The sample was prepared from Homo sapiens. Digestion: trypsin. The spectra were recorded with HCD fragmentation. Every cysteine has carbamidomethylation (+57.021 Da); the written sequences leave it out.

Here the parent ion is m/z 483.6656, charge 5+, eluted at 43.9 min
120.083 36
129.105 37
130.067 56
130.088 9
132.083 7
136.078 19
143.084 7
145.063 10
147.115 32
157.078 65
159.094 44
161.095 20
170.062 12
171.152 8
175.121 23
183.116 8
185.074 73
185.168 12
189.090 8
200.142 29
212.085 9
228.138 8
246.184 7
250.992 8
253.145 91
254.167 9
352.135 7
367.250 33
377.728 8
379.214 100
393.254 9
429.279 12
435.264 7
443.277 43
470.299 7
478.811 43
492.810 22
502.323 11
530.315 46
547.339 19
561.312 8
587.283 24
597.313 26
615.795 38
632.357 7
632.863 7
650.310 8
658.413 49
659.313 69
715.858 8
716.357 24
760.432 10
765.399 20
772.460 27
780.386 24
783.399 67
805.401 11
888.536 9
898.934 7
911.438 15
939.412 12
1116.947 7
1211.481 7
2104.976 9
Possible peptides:
1) RPLYKNIVLSGGSTMFRDFGR (near certain)
PTMs: none
Theoretical neutral mass: 2413.2689 Da
Precursor mass error: +9.4 ppm
Cleavages seen: 12 of 20
From protein: Actin-related protein 3 (ACTR3, P61158)
Location: 313-333
Taxon: Homo sapiens
Measured neutral mass: 2413.292 Da
Order taken from the database: R1-P2, G12-D18, F19-G20
Labelled peaks: 120.083 imm F, 136.078 imm Y, 175.121 y1, 254.167 b2, 367.250 b3, 377.728 b6-H2O++, 379.214 y3, 443.277 b7++, 492.810 b8++, 502.323 a4, 530.315 b4, 587.283 y10++, 615.795 y11++, 650.310 y12-H2O++, 658.413 b5, 659.313 y12++, 715.858 y13++, 772.460 b6, 780.386 y6-NH3, 911.438 y7-NH3